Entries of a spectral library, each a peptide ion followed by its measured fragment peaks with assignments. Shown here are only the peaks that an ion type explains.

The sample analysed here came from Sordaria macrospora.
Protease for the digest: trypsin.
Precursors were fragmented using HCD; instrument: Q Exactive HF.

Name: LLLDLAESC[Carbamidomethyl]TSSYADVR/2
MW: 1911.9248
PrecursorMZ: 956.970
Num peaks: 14
175.1189 9 y1+
199.1808 55 a2+
227.1750 51 b2+
229.1191 11 int. LD
274.1880 100 y2+
300.1547 15 int. DLA
342.2019 64 int. LLD
455.2837 33 b4+
797.3740 13 y7+
1058.4436 16 y9+
1145.4773 53 y10+
1274.5286 67 y11+
1345.5724 56 y12+
1573.6750 19 y14+
How sure: 0.99